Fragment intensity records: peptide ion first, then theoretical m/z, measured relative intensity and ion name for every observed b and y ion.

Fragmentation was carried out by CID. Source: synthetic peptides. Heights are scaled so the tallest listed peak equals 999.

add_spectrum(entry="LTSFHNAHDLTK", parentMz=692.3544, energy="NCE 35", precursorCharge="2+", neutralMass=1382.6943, m_z=np.array([215.1390, 248.1605, 361.2445, 449.2395, 468.2383, 476.2715, 512.2358, 541.7725, 568.7778, 585.2885, 586.2984, 613.3304, 619.3016, 635.8124, 684.3675, 700.3413, 771.3784, 798.4105, 908.4373, 935.4694, 1023.4643, 1082.5377, 1136.5483, 1169.5698, 1237.5961]), height=np.array([21, 104, 270, 21, 250, 250, 250, 312, 250, 999, 270, 229, 333, 416, 437, 83, 187, 728, 250, 624, 562, 146, 333, 208, 146]), label=["b(2)", "y(2)", "y(3)", "b(4)", "y(8)^2", "y(4)", "b(9)^2", "y(9)^2", "b(10)^2", "y(10)^2", "b(5)", "y(5)", "b(11)^2", "y(11)^2", "y(6)", "b(6)", "b(7)", "y(7)", "b(8)", "y(8)", "b(9)", "y(9)", "b(10)", "y(10)", "b(11)"])

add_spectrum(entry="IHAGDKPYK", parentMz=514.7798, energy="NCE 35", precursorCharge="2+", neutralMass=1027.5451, m_z=np.array([251.1503, 310.1761, 311.6690, 322.1874, 379.2088, 389.7083, 407.2289, 458.2378, 494.2358, 535.3239, 622.3307, 650.3508, 707.3723, 778.4094, 882.4468]), height=np.array([548, 12, 12, 158, 12, 49, 85, 487, 268, 207, 49, 61, 207, 999, 73]), label=["b(2)", "y(2)", "b(6)^2", "b(3)", "b(4)", "y(7)^2", "y(3)", "y(8)^2", "b(5)", "y(4)", "b(6)", "y(5)", "y(6)", "y(7)", "b(8)"])

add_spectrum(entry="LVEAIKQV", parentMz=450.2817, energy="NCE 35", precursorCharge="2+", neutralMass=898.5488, m_z=np.array([213.1598, 246.1448, 342.2024, 344.2054, 374.2398, 391.7422, 393.7396, 413.2395, 487.3239, 526.3235, 558.3610, 654.4185, 687.4036, 782.4771, 786.4720]), height=np.array([460, 80, 110, 50, 210, 180, 30, 150, 130, 230, 190, 150, 999, 230, 20]), label=["b(2)", "y(2)", "b(3)", "y(6)^2", "y(3)", "b(7)^2", "y(7)^2", "b(4)", "y(4)", "b(5)", "y(5)", "b(6)", "y(6)", "b(7)", "y(7)"])

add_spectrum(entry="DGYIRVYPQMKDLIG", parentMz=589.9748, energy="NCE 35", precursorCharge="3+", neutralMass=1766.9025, m_z=np.array([173.0557, 336.1190, 402.7178, 434.2216, 449.2031, 451.2442, 482.7480, 532.7759, 545.3293, 546.7773, 582.3101, 605.3042, 612.2975, 660.3607, 676.3698, 704.3726, 716.9027, 733.8585, 790.4005, 798.4343, 804.4284, 846.9425, 867.4359, 901.4811]), height=np.array([30, 30, 10, 130, 20, 230, 50, 80, 70, 140, 110, 20, 40, 80, 60, 40, 220, 70, 999, 160, 20, 200, 140, 110]), label=["b(2)", "b(3)", "y(7)^2", "b(7)^2", "b(4)", "y(8)^2", "b(8)^2", "y(9)^2", "y(5)", "b(9)^2", "y(10)^2", "b(5)", "b(10)^2", "y(11)^2", "y(6)", "b(6)", "y(12)^2", "b(12)^2", "b(13)^2", "y(13)^2", "y(7)", "b(14)^2", "b(7)", "y(8)"])

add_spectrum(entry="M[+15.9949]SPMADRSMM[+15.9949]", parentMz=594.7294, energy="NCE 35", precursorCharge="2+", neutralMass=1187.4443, m_z=np.array([235.0747, 297.0937, 332.1275, 363.6491, 384.1258, 446.6862, 463.1680, 477.6957, 512.2065, 521.2117, 534.2051, 540.2269, 649.2320, 655.2538, 726.2909, 805.3331, 857.3314, 892.3652, 954.3842, 1023.4056, 1041.4163]), height=np.array([180, 50, 10, 10, 40, 10, 60, 999, 150, 50, 70, 190, 40, 140, 160, 50, 50, 40, 629, 320, 20]), label=["b(2)", "y(2)", "b(3)", "y(6)^2", "y(3)", "b(8)^2", "b(4)", "y(8)^2", "b(9)^2", "y(9)^2", "b(5)", "y(4)", "b(6)", "y(5)", "y(6)", "b(7)", "y(7)", "b(8)", "y(8)", "b(9)", "y(9)"])

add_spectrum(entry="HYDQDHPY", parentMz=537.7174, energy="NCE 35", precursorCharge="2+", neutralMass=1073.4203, m_z=np.array([182.0812, 279.1339, 301.1295, 398.6541, 416.1565, 447.1805, 469.1880, 531.2198, 659.2420, 774.3053, 796.3009, 937.3687]), height=np.array([91, 999, 182, 141, 141, 182, 30, 40, 141, 111, 434, 61]), label=["y(1)", "y(2)", "b(2)", "b(6)^2", "b(3)", "b(7)^2", "y(7)^2", "y(4)", "b(5)", "y(6)", "b(6)", "y(7)"])

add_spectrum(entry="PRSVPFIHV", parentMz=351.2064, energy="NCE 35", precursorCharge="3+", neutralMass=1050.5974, m_z=np.array([118.0863, 171.1002, 220.6344, 254.1611, 255.1452, 269.1608, 306.6788, 341.1932, 342.6950, 368.2292, 440.2616, 467.7665, 515.2977, 612.3504]), height=np.array([10, 30, 310, 40, 80, 260, 999, 90, 140, 140, 629, 100, 190, 340]), label=["y(1)", "b(3)^2", "b(4)^2", "b(2)", "y(2)", "b(5)^2", "y(5)^2", "b(3)", "b(6)^2", "y(3)", "b(4)", "b(8)^2", "y(4)", "y(5)"])

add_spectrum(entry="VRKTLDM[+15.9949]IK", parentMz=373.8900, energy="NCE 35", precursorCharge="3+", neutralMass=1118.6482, m_z=np.array([128.5920, 147.1128, 192.6395, 243.1634, 256.1768, 260.1969, 299.7054, 318.1753, 357.2189, 368.6991, 384.2718, 407.2323, 430.7366, 432.7466, 485.3195, 487.2786, 510.7971, 522.2592, 598.4035, 635.3433, 713.4304, 736.3909]), height=np.array([262, 119, 48, 166, 143, 71, 214, 214, 452, 71, 999, 285, 190, 71, 71, 428, 119, 738, 48, 309, 24, 24]), label=["b(2)^2", "y(1)", "b(3)^2", "b(4)^2", "b(2)", "y(2)", "b(5)^2", "y(5)^2", "b(6)^2", "y(6)^2", "b(3)", "y(3)", "b(7)^2", "y(7)^2", "b(4)", "b(8)^2", "y(8)^2", "y(4)", "b(5)", "y(5)", "b(6)", "y(6)"])

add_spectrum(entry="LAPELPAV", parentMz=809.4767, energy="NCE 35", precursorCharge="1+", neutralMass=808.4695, m_z=np.array([286.1761, 399.2602, 411.2238, 524.3079, 528.3028, 621.3607, 625.3555, 692.3978]), height=np.array([60, 30, 40, 420, 10, 30, 999, 110]), label=["y(3)", "y(4)", "b(4)", "b(5)", "y(5)", "b(6)", "y(6)", "b(7)"])

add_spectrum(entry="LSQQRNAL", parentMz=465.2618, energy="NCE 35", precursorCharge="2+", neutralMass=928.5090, m_z=np.array([201.1234, 203.1390, 317.1819, 329.1819, 364.1959, 365.2037, 399.7145, 408.7198, 457.2405, 473.2831, 601.3416, 613.3416, 727.3846, 729.4002, 798.4217, 816.4323]), height=np.array([82, 51, 31, 31, 41, 428, 999, 173, 112, 133, 235, 92, 92, 214, 133, 112]), label=["b(2)", "y(2)", "y(3)", "b(3)", "b(6)^2", "y(6)^2", "b(7)^2", "y(7)^2", "b(4)", "y(4)", "y(5)", "b(5)", "b(6)", "y(6)", "b(7)", "y(7)"])